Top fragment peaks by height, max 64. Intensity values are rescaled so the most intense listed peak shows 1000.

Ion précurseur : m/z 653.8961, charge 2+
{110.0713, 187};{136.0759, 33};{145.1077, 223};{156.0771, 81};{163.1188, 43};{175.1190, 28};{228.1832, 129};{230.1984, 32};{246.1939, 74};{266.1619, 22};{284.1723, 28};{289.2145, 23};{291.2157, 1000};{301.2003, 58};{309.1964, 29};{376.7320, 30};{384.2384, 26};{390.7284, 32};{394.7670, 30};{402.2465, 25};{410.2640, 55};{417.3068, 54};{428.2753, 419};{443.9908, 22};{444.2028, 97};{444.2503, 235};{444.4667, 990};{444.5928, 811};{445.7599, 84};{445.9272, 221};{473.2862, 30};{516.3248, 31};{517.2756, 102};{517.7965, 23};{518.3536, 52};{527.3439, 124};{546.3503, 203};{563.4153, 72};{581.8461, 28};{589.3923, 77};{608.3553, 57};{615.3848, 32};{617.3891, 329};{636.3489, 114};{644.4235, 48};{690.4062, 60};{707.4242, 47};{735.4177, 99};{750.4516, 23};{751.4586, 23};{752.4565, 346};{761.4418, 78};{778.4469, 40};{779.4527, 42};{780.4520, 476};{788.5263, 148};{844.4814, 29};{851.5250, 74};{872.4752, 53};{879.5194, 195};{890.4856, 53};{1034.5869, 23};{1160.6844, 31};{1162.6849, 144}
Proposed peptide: (+144.10)-K(+144.10)EAYVHK(+144.10)
Confidence in the match: 99%
Alternative assignments: none close
Chemical formula: C52[13C]9H99N14[15N]3O14; Monoisotopic mass: 1305.7770 Da; Precursor mass error: +0.5 ppm; Bonds covered: 6 of 6; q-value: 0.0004; Stretches of unproven order: none
Peaks accounted for:
{110.0713, 187} H immonium;{136.0759, 33} Y immonium;{145.1077, 223} cleaved tag;{156.0771, 81} none;{163.1188, 43} none;{175.1190, 28} none;{228.1832, 129} none;{230.1984, 32} none;{246.1939, 74} none;{266.1619, 22} none;{284.1723, 28} none;{289.2145, 23} none;{291.2157, 1000} y1;{301.2003, 58} none;{309.1964, 29} none;{376.7320, 30} none;{384.2384, 26} none;{390.7284, 32} b4(2+);{394.7670, 30} none;{402.2465, 25} none;{410.2640, 55} y2-18;{417.3068, 54} b1;{428.2753, 419} y2;{443.9908, 22} none;{444.2028, 97} none;{444.2503, 235} none;{444.4667, 990} none;{444.5928, 811} none;{445.7599, 84} none;{445.9272, 221} none;{473.2862, 30} none;{516.3248, 31} none;{517.2756, 102} none;{517.7965, 23} none;{518.3536, 52} a2;{527.3439, 124} y3;{546.3503, 203} b2;{563.4153, 72} none;{581.8461, 28} none;{589.3923, 77} a3;{608.3553, 57} none;{615.3848, 32} none;{617.3891, 329} b3;{636.3489, 114} none;{644.4235, 48} none;{690.4062, 60} y4;{707.4242, 47} none;{735.4177, 99} none;{750.4516, 23} none;{751.4586, 23} none;{752.4565, 346} a4;{761.4418, 78} y5;{778.4469, 40} none;{779.4527, 42} none;{780.4520, 476} b4;{788.5263, 148} none;{844.4814, 29} none;{851.5250, 74} a5;{872.4752, 53} y6-18;{879.5194, 195} b5;{890.4856, 53} y6;{1034.5869, 23} none;{1160.6844, 31} none;{1162.6849, 144} none

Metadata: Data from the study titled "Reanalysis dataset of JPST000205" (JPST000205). The biological material was derived from Homo sapiens. Sample details: strain: HCT116; material: cells; health: colorectal cancer; itraq mix: metastatic clone (116, 117) vs non-metastatic parent clone (114, 115). The peptides result from digestion with trypsin. Instrument used: LTQ Orbitrap Velos.